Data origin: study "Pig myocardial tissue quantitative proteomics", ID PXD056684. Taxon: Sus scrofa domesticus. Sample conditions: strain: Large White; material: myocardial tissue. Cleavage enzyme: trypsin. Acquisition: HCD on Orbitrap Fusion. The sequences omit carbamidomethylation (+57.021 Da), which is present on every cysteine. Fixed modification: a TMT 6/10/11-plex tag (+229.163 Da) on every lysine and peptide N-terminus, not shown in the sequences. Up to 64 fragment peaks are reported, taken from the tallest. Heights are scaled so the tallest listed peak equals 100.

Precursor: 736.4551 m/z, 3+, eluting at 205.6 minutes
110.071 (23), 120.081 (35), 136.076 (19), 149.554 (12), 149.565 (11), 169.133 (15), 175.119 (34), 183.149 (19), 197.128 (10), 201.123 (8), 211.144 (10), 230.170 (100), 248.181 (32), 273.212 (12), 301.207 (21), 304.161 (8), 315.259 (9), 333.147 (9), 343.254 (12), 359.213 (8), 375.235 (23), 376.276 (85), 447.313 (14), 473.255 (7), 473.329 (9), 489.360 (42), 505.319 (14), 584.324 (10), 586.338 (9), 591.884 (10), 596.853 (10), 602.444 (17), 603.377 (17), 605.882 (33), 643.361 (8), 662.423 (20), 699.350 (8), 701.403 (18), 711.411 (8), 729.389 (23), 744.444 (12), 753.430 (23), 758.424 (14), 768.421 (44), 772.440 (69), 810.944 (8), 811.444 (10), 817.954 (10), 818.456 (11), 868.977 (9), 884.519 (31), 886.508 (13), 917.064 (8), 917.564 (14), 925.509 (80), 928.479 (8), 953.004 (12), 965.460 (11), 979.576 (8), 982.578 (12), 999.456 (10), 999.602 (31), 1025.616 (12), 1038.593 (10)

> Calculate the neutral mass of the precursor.
The calculation (m/z − 1.00728) × 3 returns 2206.343 Da.

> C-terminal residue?
Arginine, symbol R.

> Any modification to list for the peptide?
The answer is no.

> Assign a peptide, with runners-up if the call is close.
EGGLGPLKIPLLADVTR [0.99]

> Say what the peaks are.
175.119 -> y1+, 375.235 -> y3+, 884.519 -> y8+, 359.213 -> b1+, 473.255 -> b3+, 586.338 -> b4+, 643.361 -> b5+, 605.882 -> b8++, 662.423 -> b9++, 917.064 -> b14++, 230.170 -> tag ion, 917.564 -> b14++ isotope

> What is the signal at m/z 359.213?
m/z 359.213: b1+, the first residue (E), charge 1+.

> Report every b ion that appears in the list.
b1, b3, b4, b5, b8, b9 and b14.